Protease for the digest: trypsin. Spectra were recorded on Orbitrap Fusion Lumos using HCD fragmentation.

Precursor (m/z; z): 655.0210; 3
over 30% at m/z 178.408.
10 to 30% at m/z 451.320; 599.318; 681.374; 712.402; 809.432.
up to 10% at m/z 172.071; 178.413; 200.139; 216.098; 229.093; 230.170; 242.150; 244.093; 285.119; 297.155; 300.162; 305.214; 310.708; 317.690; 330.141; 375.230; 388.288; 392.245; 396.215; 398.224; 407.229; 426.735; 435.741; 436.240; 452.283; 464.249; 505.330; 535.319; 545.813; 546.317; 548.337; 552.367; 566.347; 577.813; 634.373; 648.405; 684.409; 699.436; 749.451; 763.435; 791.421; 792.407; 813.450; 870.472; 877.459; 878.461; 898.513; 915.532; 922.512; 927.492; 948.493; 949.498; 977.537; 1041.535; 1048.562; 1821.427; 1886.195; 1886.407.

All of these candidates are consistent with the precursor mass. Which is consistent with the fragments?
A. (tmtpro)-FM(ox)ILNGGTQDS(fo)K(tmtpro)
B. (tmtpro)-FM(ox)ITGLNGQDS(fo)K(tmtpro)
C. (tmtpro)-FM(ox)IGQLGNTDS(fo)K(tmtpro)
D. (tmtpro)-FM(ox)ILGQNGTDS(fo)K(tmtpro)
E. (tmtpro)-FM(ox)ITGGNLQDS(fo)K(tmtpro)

Option: E; peptide: (tmtpro)-FM(ox)ITGGNLQDS(fo)K(tmtpro).

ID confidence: 90%
Annotated peaks: y1 at 451.320 | y2 at 566.347 | y3 at 681.374 | y4 at 809.432 | y5 at 922.512 | b1 at 452.283 | b2 at 599.318 | b3 at 712.402 | b4 at 813.450 | b5 at 870.472 | b6 at 927.492 | b7 at 1041.535 | y2-18 at 548.337 | y4-18 at 791.421 | y4-17 at 792.407 | y4-18^2 at 396.215 | b2-64 at 535.319 | b3-64 at 648.405 | b4-64 at 749.451 | b7-64 at 977.537 | a3 at 684.409 | internal TGG at 216.098 | internal GGN at 229.093 | internal TGGN at 330.141 | intact tag at 305.214